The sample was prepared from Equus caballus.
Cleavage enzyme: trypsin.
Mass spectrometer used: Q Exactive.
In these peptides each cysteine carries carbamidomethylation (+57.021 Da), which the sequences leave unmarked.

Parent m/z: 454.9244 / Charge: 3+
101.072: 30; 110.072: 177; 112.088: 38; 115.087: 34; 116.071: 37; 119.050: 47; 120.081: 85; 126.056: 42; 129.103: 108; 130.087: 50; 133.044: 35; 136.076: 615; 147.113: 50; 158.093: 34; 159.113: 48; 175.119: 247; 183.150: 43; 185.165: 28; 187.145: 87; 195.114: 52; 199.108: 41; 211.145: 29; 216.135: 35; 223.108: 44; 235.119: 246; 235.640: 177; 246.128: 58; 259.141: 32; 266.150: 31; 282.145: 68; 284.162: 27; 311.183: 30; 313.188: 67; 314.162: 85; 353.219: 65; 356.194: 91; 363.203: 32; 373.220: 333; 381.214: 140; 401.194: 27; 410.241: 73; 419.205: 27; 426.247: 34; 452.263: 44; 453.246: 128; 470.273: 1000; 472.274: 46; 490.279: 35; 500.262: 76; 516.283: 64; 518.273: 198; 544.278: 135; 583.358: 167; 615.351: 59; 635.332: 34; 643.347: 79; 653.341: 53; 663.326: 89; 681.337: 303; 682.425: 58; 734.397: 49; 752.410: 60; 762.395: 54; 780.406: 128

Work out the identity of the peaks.
- 110.072: imm. H
- 112.088: imm. R-NH3
- 136.076: imm. Y
- 158.093: y1-NH3+
- 175.119: y1+
- 183.150: int. LP-CO
- 195.114: int. PP
- 199.108: int. PT
- 211.145: int. LP
- 235.119: b2+
- 235.640: y4++
- 259.141: y2-NH3+
- 266.150: int. PSV-H2O
- 282.145: int. PPS
- 284.162: int. PSV
- 314.162: b3-H2O+
- 356.194: y3-NH3+
- 373.220: y3+
- 381.214: int. PPSV
- 401.194: b4-H2O+
- 419.205: b4+
- 452.263: y4-H2O+
- 453.246: y4-NH3+
- 470.273: y4+
- 490.279: a5+
- 500.262: b5-H2O+
- 518.273: b5+
- 544.278: int. PPSVY
- 583.358: y5+
- 643.347: int. PPSVYV
- 653.341: a6+
- 663.326: b6-H2O+
- 681.337: b6+
- 682.425: y6+
- 752.410: a7+
- 762.395: b7-H2O+
- 780.406: b7+

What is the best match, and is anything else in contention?
HPPSVYVLPPTR
Chance of being right: 99%
Runners-up: none

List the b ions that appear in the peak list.
b2, b4, b5, b6 and b7.

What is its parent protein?
Ig mu chain C region (IGHM, A0A3Q2H908), residues 454 to 465.

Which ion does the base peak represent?
That peak, m/z 470.273, is y4+: the last 4 residues (PPTR), charge 1+.